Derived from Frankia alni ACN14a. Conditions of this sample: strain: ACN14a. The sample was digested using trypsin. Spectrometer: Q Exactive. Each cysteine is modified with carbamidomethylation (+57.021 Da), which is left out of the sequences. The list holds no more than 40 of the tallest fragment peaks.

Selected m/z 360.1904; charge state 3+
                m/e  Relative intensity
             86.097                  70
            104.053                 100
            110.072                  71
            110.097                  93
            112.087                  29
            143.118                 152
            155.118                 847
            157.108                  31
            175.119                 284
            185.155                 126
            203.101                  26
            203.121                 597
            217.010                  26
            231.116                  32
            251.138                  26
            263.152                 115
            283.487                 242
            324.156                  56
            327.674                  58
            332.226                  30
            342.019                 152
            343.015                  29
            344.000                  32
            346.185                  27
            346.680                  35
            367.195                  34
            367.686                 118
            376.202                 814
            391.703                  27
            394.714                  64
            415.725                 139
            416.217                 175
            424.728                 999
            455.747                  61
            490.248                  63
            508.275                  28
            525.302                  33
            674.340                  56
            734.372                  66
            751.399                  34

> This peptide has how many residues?
9 residues in total.

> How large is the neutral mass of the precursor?
1077.549 Da = 3 × (m/z − 1.00728).

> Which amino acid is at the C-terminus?
It is arginine (R).

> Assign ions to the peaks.
m/z 104.053: M immonium
m/z 110.072: H immonium
m/z 112.087: R-NH3 immonium
m/z 157.108: y1-H2O
m/z 175.119: y1
m/z 203.121: a2
m/z 231.116: b2
m/z 251.138: y6+++
m/z 263.152: y4++
m/z 283.487: y7+++
m/z 324.156: internal PPE
m/z 327.674: y5++
m/z 367.195: y6-H2O++
m/z 367.686: y6-NH3++
m/z 376.202: y6++
m/z 415.725: y7-H2O++
m/z 416.217: y7-NH3++
m/z 424.728: y7++
m/z 490.248: y8++
m/z 508.275: y4-NH3
m/z 525.302: y4
m/z 674.340: internal PPEHGR
m/z 734.372: y6-NH3
m/z 751.399: y6

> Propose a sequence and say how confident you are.
VMPPEHGRR, very high